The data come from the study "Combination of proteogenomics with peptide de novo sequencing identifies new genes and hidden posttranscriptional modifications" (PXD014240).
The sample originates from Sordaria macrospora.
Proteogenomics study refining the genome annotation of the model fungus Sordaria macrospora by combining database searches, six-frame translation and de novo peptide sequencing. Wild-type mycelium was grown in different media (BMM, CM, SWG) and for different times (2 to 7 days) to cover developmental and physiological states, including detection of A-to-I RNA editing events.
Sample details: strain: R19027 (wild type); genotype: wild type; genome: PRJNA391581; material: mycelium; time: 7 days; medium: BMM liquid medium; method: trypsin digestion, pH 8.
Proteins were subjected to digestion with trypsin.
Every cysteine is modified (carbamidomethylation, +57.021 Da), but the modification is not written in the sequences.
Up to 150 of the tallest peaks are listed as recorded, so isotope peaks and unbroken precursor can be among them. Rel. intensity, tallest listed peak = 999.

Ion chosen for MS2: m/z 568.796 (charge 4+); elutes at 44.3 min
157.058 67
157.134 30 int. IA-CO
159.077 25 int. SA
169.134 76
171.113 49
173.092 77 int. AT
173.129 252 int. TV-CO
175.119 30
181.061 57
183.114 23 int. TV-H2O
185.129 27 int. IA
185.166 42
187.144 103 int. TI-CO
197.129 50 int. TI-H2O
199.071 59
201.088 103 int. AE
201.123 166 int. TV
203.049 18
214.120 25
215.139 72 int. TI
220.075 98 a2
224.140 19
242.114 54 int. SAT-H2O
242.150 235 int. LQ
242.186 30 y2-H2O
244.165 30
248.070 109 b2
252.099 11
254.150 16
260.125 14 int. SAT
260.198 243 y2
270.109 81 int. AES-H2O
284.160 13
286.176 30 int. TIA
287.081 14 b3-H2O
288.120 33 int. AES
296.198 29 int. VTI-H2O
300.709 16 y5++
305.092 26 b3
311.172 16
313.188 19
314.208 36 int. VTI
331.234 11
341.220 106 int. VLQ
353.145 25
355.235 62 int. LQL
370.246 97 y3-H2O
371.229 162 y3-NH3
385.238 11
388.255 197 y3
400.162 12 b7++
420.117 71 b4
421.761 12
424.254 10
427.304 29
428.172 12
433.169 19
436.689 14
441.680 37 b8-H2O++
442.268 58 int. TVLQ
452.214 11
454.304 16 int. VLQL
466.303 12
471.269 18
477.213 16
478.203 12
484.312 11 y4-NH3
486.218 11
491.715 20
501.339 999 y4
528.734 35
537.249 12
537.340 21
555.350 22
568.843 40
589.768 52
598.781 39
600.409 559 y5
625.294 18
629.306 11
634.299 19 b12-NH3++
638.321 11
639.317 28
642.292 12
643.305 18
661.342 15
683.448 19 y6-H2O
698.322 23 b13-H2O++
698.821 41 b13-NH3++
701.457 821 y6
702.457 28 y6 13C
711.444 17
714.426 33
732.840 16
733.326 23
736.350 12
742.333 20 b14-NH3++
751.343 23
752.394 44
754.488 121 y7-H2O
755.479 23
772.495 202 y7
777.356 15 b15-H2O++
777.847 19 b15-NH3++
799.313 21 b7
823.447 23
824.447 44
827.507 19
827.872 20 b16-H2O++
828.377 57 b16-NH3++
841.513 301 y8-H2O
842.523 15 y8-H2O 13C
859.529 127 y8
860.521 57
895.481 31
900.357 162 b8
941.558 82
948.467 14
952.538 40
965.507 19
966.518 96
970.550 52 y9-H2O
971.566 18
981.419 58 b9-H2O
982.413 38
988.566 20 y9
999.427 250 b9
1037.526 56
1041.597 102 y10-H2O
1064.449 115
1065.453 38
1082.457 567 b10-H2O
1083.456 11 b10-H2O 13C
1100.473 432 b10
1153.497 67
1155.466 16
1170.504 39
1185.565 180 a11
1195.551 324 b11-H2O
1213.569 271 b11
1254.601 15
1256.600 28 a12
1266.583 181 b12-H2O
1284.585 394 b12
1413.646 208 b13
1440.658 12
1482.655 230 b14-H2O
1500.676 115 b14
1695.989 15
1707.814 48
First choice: CSGDKNHTVTIAESATVLQLK
Estimated probability: 99%
Mods: only the fixed ones
Molecular formula: C95H162N28O34S
Calculated monoisotopic mass: 2271.1529 Da
Explained intensity: 82%
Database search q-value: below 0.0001
Source protein: Deubiquitination-protection protein dph1 (SMACR_00410, A0A8S8ZWH7)
Position in protein: 19-39
Organism: Sordaria macrospora
Residues whose order the peaks leave open: C1-S2, K5-H7, L20-K21